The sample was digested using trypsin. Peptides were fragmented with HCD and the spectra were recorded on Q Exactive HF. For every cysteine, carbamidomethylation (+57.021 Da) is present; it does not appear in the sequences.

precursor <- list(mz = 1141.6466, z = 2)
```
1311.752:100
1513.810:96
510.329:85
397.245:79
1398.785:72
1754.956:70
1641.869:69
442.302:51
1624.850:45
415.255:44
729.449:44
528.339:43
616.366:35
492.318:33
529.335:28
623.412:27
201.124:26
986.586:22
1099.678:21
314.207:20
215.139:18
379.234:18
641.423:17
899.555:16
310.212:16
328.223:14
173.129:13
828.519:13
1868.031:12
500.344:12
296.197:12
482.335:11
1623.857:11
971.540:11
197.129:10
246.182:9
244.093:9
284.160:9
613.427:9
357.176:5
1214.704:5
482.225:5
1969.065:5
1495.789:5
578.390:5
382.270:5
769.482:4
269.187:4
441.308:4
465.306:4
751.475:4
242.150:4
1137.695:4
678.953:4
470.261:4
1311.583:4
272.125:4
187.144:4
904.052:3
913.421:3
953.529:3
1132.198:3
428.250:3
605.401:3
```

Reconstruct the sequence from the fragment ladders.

In neutral form, the 2+ precursor at m/z 1141.6466 has a mass of 2281.279 Da.

The y-ion series, read from the C-terminus, with a start of 19.018 (water plus a proton):
y2 246.182: +227.164 = a gap (could be K + V, in either order)
y4 442.302: +196.120 = a gap (could be P + V, in either order)
y5 529.335: +87.033 = S
y6 616.366: +87.031 = S
y7 729.449: +113.083 = L/I
y8 828.519: +99.070 = V
y9 899.555: +71.036 = A
y10 986.586: +87.031 = S
y11 1099.678: +113.092 = L/I
y12 1214.704: +115.026 = D
y13 1311.752: +97.048 = P
y14 1398.785: +87.033 = S
y15 1513.810: +115.025 = D
y16 1641.869: +128.059 = Q
y17 1754.956: +113.087 = L/I
y18 1868.031: +113.075 = L/I
MH+ minus the last y ion: 414.25 = a gap of unknown composition

b series read N-terminus first; origin at a proton (1.007):
b2 201.124: +200.117 = a gap (could be L/I + S, or T + V, in either order)
b3 314.207: +113.083 = L/I
b4 415.255: +101.048 = T
b5 528.339: +113.084 = L/I
b6 641.423: +113.084 = L/I
b7 769.482: +128.059 = Q
b9 971.540: +202.058 = a gap (could be A + M, or D + S, in either order)

Putting the steps together: <200.117>LTLLQDSPDLSAVLSS<196.120><227.164>. This is not a full sequence. Any L could be I.

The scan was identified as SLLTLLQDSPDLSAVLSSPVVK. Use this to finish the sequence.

- SL: calculated 200.116, observed 200.117
- PV: calculated 196.121, observed 196.120
- VK: calculated 227.163, observed 227.164
Calculated mass 2281.278 Da; observed 2281.279 Da.

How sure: 0.99
Assignments:
* 173.13 = a2+
* 187.14 = internal-LT-CO
* 197.13 = internal-PV
* 201.12 = b2+
* 215.14 = internal-LT
* 242.15 = internal-LQ
* 244.09 = internal-QD
* 246.18 = y2+
* 272.13 = internal-SSP
* 284.16 = internal-SPV
* 296.20 = b3-H2O+
* 314.21 = b3+
* 328.22 = y3-NH3+
* 357.18 = internal-LQD
* 397.25 = b4-H2O+
* 415.26 = b4+
* 441.31 = internal-LLTL
* 442.30 = y4+
* 470.26 = internal-LLQD
* 500.34 = a5+
* 510.33 = b5-H2O+
* 528.34 = b5+
* 529.34 = y5+
* 613.43 = a6+
* 616.37 = y6+
* 623.41 = b6-H2O+
* 641.42 = b6+
* 729.45 = y7+
* 751.48 = b7-H2O+
* 769.48 = b7+
* 828.52 = y8+
* 899.56 = y9+
* 953.53 = b9-H2O+
* 971.54 = b9+
* 986.59 = y10+
* 1099.68 = y11+
* 1214.70 = y12+
* 1311.75 = y13+
* 1398.79 = y14+
* 1495.79 = y15-H2O+
* 1513.81 = y15+
* 1623.86 = y16-H2O+
* 1624.85 = y16-NH3+
* 1641.87 = y16+
* 1754.96 = y17+
* 1868.03 = y18+